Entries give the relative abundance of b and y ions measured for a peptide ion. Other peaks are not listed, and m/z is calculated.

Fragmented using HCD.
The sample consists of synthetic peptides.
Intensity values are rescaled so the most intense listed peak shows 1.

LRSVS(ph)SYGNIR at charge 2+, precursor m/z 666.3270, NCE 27
-----
• 175.119		0.63 [y1]
• 270.192		0.22 [b2]
• 288.203		0.21 [y2]
• 357.224		0.09 [b3]
• 456.293		0.23 [b4]
• 459.267		0.26 [y4]
• 622.331		1.00 [y5]
• 876.361		0.18 [y7]
• 1044.451		0.27 [b9]
• 1062.462		0.38 [y9]
-----

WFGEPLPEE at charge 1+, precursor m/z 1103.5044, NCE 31
-----
• 277.103		0.02 [y2]
• 334.155		0.10 [b2]
• 374.156		1.00 [y3]
• 391.176		0.07 [b3]
• 487.240		0.03 [y4]
• 520.219		0.09 [b4]
• 584.293		0.19 [y5]
• 617.272		0.05 [b5]
• 730.356		0.13 [b6]
-----

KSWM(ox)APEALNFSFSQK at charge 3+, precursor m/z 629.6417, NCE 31
-----
• 147.113		0.10 [y1]
• 275.128		0.04 [b4^2]
• 275.171		0.11 [y2]
• 310.647		0.02 [b5^2]
• 359.173		0.09 [b6^2]
• 362.203		0.33 [y3]
• 372.190		0.04 [y6^2]
• 402.214		0.01 [b3]
• 423.694		0.08 [b7^2]
• 429.211		0.02 [y7^2]
• 459.213		0.08 [b8^2]
• 509.272		0.34 [y4]
• 515.755		0.01 [b9^2]
• 549.249		0.09 [b4]
• 596.304		0.84 [y5]
• 620.286		0.55 [b5]
• 634.320		0.04 [y11^2]
• 646.311		0.08 [b11^2]
• 743.372		0.59 [y6]
• 846.381		0.59 [b7]
• 857.415		1.00 [y7]
• 917.419		0.98 [b8]
• 970.499		0.13 [y8]
• 1030.503		0.18 [b9]
• 1041.536		0.10 [y9]
• 1144.546		0.09 [b10]
-----

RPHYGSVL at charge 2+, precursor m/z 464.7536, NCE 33
-----
• 132.102		0.39 [y1]
• 231.170		0.13 [y2]
• 254.161		0.53 [b2]
• 277.645		0.10 [b4^2]
• 306.156		0.46 [b5^2]
• 349.672		0.74 [b6^2]
• 391.220		0.42 [b3]
• 399.206		0.04 [b7^2]
• 538.287		0.02 [y5]
• 554.283		0.12 [b4]
• 611.305		0.22 [b5]
• 675.346		0.04 [y6]
• 698.337		1.00 [b6]
• 797.405		0.30 [b7]
-----

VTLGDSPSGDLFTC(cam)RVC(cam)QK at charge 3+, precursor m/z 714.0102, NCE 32
-----
• 138.089		0.03 [y2^2]
• 147.113		0.07 [y1]
• 201.123		0.27 [b2]
• 275.171		0.05 [y2]
• 435.202		0.12 [y3]
• 476.229		0.01 [y7^2]
• 486.256		0.02 [b5]
• 534.270		0.04 [y4]
• 549.763		0.04 [y8^2]
• 573.288		0.02 [b6]
• 606.305		0.10 [y9^2]
• 663.818		0.02 [y10^2]
• 690.372		0.07 [y5]
• 692.329		0.11 [y11^2]
• 735.845		0.14 [y12^2]
• 784.371		1.00 [y13^2]
• 827.887		0.72 [y14^2]
• 850.402		0.11 [y6]
• 885.401		0.13 [y15^2]
• 913.912		0.79 [y16^2]
• 933.430		0.01 [b17^2]
• 951.450		0.23 [y7]
• 970.454		0.43 [y17^2]
• 1020.977		0.09 [y18^2]
• 1098.518		0.26 [y8]
• 1211.602		0.20 [y9]
• 1326.629		0.05 [y10]
• 1383.651		0.09 [y11]
• 1470.683		0.11 [y12]
• 1567.736		0.09 [y13]
-----

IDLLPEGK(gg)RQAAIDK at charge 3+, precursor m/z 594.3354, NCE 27
-----
• 147.113		0.02 [y1]
• 229.118		0.13 [b2]
• 262.140		0.03 [y2]
• 342.202		0.21 [b3]
• 375.224		0.01 [y3]
• 455.286		0.02 [b4]
• 550.812		0.03 [y9^2]
• 615.333		0.02 [y10^2]
• 663.860		1.00 [y11^2]
• 720.402		0.19 [y12^2]
• 776.944		0.23 [y13^2]
• 834.457		0.25 [y14^2]
• 1326.712		0.01 [y11]
-----

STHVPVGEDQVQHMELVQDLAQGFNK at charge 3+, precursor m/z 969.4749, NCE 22
-----
• 326.146		0.20 [b3]
• 425.214		0.60 [b4]
• 1241.605		1.00 [y22^2]
• 1291.139		0.07 [y23^2]
-----